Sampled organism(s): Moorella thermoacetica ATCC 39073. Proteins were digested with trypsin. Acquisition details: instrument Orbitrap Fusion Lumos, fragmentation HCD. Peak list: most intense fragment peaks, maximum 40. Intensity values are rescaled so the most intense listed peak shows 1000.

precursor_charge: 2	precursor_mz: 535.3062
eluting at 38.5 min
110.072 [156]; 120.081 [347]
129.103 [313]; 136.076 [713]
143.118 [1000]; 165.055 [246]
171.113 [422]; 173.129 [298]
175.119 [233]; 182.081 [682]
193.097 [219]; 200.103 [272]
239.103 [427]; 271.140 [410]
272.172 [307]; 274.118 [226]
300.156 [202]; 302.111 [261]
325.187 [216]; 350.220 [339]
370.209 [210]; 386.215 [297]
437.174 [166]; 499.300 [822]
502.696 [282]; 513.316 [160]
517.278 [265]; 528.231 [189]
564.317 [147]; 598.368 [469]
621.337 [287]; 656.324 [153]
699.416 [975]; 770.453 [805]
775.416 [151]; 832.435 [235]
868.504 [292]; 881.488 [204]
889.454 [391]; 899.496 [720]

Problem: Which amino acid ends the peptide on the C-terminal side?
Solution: The residue is arginine (R).

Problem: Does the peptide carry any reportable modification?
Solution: No, none.

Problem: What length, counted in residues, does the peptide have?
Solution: A total of 10 residues.

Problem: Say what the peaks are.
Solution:
- a2+, 143.12
- b2+, 171.11
- y1+, 175.12
- y2+, 272.17
- b3+, 300.16
- internal INP, 325.19
- y3+, 386.22
- y4+, 499.30
- y5+, 598.37
- y6+, 699.42
- y7+, 770.45
- y8-H2O+, 881.49
- y8+, 899.50

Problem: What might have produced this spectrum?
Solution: {"GIEATVINPR": "99%"}